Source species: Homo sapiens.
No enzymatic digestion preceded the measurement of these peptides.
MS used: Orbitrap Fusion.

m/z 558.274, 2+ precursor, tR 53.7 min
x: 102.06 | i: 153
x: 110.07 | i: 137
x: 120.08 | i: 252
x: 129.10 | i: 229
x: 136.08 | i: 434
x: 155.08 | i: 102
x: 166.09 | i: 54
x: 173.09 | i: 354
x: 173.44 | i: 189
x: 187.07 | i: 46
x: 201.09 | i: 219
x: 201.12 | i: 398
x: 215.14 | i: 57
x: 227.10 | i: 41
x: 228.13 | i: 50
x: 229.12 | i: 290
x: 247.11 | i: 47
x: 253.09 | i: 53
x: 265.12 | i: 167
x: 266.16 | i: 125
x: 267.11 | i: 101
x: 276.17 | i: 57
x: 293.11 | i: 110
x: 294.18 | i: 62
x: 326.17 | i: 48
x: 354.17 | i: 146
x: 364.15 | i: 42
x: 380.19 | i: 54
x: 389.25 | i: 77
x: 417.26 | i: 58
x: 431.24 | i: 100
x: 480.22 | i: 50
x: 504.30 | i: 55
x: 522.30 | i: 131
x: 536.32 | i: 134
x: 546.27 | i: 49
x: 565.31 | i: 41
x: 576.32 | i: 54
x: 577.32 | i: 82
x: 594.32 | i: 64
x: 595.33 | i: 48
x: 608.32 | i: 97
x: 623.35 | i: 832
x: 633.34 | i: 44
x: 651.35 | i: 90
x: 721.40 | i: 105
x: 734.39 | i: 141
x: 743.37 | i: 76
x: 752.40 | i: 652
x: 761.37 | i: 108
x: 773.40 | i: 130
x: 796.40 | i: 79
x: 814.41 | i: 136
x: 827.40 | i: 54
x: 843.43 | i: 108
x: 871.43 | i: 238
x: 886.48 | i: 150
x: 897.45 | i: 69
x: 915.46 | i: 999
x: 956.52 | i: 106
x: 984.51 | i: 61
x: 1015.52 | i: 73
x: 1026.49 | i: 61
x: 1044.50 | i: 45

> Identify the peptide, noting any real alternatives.
AEYESFLRT
Probability correct: 99%

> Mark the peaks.
  276.17 y2
  389.25 y3
  536.32 y4
  623.35 y5
  752.40 y6
  915.46 y7
  1044.50 y8
  201.09 b2
  364.15 b3
  102.06 y1-H2O
  734.39 y6-H2O
  897.45 y7-H2O
  1026.49 y8-H2O
  173.09 a2
  265.12 int(EY-CO)
  293.11 int(EY)
  417.26 int(FLR)
  504.30 int(SFLR)
  120.08 immonium F
  136.08 immonium Y
Likely also present: VEINIDHKF (2+, m/z 557.80): y1 166.09, b2 229.12, y2 294.18, y3 431.24, y4 546.27, y6 773.40, y7 886.48, y8 1015.52